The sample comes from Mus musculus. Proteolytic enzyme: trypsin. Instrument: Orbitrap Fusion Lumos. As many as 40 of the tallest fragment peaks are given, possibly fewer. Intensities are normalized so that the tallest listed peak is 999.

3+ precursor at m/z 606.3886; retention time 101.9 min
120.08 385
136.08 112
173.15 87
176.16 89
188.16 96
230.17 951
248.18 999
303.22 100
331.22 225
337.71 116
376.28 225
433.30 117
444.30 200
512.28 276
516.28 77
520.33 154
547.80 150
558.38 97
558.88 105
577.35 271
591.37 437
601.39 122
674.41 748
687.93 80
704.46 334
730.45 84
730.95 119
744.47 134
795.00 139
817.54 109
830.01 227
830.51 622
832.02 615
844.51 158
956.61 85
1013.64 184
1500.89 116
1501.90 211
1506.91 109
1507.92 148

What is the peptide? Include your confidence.
(tmt)-TLFILRGLPGSGK(tmt) (confident)

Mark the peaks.
imm. F	120.08
tag ion	230.17
a1	303.22
b1	331.22
y5++	337.71
y1	376.28
y2	433.30
b2	444.30
y3	520.33
y4	577.35
b3	591.37
y5	674.41
b4	704.46
b5	817.54
y7	844.51
b6-NH3	956.61
b7-NH3	1013.64

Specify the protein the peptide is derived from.
2',3'-cyclic-nucleotide 3'-phosphodiesterase (Cnp, P16330), residues 51 to 63.

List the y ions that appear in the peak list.
y1, y2, y3, y4, y5 and y7.

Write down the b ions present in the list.
b1, b2, b3, b4 and b5.

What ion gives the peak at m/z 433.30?
The annotation at m/z 433.30 is y2, which stands for the last 2 residues (GK), charge 1+.